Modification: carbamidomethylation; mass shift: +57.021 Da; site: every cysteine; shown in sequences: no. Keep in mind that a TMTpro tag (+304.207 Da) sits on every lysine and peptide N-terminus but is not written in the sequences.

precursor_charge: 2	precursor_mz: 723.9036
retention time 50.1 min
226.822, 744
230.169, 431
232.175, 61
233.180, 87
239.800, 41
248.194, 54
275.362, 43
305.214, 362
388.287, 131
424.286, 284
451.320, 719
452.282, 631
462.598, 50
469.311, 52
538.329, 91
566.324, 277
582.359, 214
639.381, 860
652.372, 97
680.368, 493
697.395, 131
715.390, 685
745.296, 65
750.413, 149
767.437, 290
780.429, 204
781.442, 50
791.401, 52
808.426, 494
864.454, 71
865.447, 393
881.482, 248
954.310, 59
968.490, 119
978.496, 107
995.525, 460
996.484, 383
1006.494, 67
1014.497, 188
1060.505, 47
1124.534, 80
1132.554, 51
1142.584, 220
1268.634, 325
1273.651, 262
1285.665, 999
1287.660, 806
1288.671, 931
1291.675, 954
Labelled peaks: 451.320 -> y1 +K; 582.359 -> y2 +M; 639.381 -> y3 +G; 767.437 -> y4 +Q; 881.482 -> y5 +N; 995.525 -> y6 +N; 452.282 -> b1 +F; 566.324 -> b2 +N; 680.368 -> b3 +N; 808.426 -> b4 +Q; 865.447 -> b5 +G; 996.484 -> b6 +M; 750.413 -> y4-NH3; 864.454 -> y5-NH3; 791.401 -> b4-NH3; 424.286 -> a1; 538.329 -> a2; 652.372 -> a3; 780.429 -> a4; 968.490 -> a6; 715.390 -> precursor-NH3^2+; 305.214 -> cleaved tag
What it could be:
1. FNNQGMK (prob. 0.99)
PTMs: only the fixed ones
Molecular formula: C51[13C]14H105N13[15N]4O17S
Precursor error: -1.4 ppm
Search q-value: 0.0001
Protein: Prolyl oligopeptidase family protein (Bd3466, Q6MHS4)
Position in protein: 437-443
Neutral mass: 1445.793 Da

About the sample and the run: The sample material stems from Bdellovibrio bacteriovorus HD100. Sample details: strain: HD100 and K-12 MG1655; material: cell pellet; genotype: wild type; medium: Ca/HEPES buffer. Cleaved with trypsin. Source instrument: Orbitrap Fusion Lumos.